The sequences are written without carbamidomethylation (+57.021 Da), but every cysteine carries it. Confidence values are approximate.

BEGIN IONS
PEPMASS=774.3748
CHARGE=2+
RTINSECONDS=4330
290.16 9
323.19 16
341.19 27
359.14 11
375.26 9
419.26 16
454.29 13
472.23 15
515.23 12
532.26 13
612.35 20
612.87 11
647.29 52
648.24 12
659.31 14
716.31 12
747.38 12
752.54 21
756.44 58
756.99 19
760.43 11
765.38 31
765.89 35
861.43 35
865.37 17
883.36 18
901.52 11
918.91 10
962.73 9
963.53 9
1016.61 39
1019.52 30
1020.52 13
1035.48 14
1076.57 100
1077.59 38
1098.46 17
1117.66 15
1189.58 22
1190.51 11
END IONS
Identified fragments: {"y2": 290.16, "b3-H2O": 341.19, "b3": 359.14, "y3": 419.26, "b4-H2O": 454.29, "b4": 472.23, "y4-NH3": 515.23, "y4": 532.26, "y5": 647.29, "y5 iso1": 648.24, "y12²⁺ or a7": 659.31, "y6": 760.43, "precursor-H2O²⁺": 765.38, "y7": 861.43, "b9-H2O": 883.36, "b9": 901.52, "b10": 1016.61, "y9": 1019.52, "y9 iso1": 1020.52, "y10": 1076.57, "y10 iso1": 1077.59, "y11": 1189.58, "y11 iso1": 1190.51}
Possible sequences:
* ETQIGGTTIDLEDR 0.99
Modified residues: none
Monoisotopic mass: 1546.7475 Da
Precursor error: -8.0 ppm
Observed mass: 1546.735 Da
Stretches of unproven order: E1-Q3, G6-T7, D13-R14

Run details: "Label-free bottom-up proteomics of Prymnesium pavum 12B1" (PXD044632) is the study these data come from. Sampled organism(s): Prymnesium parvum. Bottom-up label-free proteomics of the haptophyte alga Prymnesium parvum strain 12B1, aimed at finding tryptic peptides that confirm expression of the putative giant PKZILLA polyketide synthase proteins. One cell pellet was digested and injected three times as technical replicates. Sample conditions: strain: 12B1; material: lyophilized cell pellet; extract: tryptic peptides (urea/SDS lysate). The sample was digested using trypsin. Acquired on Orbitrap Fusion with CID. Fragment masses are of low resolution, good to about 0.5 m/z.